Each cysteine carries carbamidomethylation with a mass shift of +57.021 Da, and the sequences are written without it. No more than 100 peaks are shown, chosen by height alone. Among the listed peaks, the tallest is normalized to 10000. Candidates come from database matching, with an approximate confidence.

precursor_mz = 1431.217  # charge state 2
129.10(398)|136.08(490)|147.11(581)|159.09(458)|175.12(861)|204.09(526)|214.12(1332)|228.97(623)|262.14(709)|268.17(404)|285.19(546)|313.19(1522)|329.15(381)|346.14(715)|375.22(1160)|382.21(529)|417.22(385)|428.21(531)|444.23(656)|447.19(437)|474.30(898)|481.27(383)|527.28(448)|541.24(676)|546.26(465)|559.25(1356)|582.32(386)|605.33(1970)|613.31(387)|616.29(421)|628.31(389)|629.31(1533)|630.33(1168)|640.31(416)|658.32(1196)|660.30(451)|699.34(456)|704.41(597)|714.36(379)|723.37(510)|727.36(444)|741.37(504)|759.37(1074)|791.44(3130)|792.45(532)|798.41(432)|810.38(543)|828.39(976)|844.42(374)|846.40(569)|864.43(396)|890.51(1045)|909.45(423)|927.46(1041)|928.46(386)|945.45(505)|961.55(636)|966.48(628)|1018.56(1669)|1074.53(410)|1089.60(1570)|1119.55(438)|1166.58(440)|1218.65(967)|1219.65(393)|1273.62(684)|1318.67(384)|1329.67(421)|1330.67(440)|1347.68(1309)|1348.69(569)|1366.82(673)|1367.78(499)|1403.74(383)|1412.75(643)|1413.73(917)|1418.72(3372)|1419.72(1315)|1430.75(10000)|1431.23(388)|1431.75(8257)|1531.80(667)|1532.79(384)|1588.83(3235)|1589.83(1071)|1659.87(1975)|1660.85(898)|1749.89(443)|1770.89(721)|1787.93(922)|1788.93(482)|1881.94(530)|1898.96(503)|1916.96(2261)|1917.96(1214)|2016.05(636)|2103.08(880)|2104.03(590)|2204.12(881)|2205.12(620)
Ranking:
* GGVVMDVTSVEQAGIAEEAGAVSVMVLDK	high
Modifications: none
Elemental formula: C121H205N31O44S2
Calculated monoisotopic mass: 2860.4198 Da
Backbone bonds with an ion: 26 of 28
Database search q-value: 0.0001
Precursor neutral mass: 2860.419 Da
Order not fixed by the main ion series: G1-V3
Matched peaks:
ion	m/z
y14	1418.72
y16	1588.83
y7	791.44
y19	1916.96
y17	1659.87
y5	605.33
y10	1018.56
y11	1089.60
b4	313.19
b6	559.25
b3	214.12
y14 isotope	1419.72
y13	1347.68
y19 isotope	1917.96
b7	658.32
a7	630.33
y3	375.22
b8	759.37
y16 isotope	1589.83
y8	890.51
b10-18	927.46
b9-18	828.39
y12	1218.65
y18	1787.93
y4	474.30
y22	2204.12
y21	2103.08
y18-17	1770.89
int(VMD)	346.14
y2	262.14
b13	1273.62
b6-18	541.24
y15	1531.80
b5	444.23
y9	961.55
y20	2016.05
y22 isotope	2205.12
y6	704.41
y1	147.11
b9	846.40
a4	285.19
y7 isotope	792.45
b10	945.45
b8-18	741.37
y19-18	1898.96
y18 isotope	1788.93
y13-17	1330.67
int(MDVT)	447.19
y13-18	1329.67
b7-18	640.31
b11	1074.53
y1-18	129.10
y12 isotope	1219.65
b10-18 isotope	928.46
int(VSVM)	417.22
y15 isotope	1532.79
int(EQA)	329.15

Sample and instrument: Experimental condition: organism: Metallosphaera javensis; material: whole cells; treatment: none (host monoculture). Digestion of the proteins employed trypsin. Instrument: Orbitrap Exploris 480, HCD.